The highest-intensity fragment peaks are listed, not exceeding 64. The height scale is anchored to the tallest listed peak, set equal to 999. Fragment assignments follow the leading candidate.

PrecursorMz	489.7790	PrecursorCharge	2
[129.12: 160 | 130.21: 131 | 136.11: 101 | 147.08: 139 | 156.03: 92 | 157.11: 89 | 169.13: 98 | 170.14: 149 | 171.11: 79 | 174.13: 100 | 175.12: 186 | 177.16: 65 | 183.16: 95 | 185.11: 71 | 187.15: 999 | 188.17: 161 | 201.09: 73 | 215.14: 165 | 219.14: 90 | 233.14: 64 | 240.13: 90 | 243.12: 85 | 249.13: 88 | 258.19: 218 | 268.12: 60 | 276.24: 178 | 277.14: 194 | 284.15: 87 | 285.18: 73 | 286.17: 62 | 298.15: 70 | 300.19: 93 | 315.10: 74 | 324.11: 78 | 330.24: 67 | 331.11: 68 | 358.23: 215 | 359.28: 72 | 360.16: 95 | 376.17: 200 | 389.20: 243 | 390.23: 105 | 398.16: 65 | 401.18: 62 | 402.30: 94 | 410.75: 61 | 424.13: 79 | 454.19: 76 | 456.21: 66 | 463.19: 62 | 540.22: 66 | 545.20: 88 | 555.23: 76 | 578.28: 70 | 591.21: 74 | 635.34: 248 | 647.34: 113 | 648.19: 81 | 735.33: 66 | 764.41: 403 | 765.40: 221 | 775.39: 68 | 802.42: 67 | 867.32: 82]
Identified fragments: y1-H2O (129.12), y1 (147.08), a2 (187.15), b2 (215.14), y2 (276.24), y3 (389.20), a4 (463.19), y5 (635.34), y6 (764.41), y6 iso1 (765.40)
Putative IDs:
#1 TLEFVLEK, 0.99
Formula: C46H75N9O14
Theoretical neutral mass: 977.5433 Da
Backbone bonds with an ion: 5 of 7
Protein match: Tetratricopeptide region (Tery_0555, Q118S1)
Position in protein: 219-226
Species: Trichodesmium erythraeum
Observed mass: 977.543 Da

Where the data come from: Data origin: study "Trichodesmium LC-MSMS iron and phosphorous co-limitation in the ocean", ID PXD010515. Organism(s): Trichodesmium erythraeum IMS101. Conditions of this sample: strain: IMS101. Protein cleavage by trypsin. Instrument of acquisition: Orbitrap Fusion. Fragment masses are of low resolution, good to about 0.5 m/z.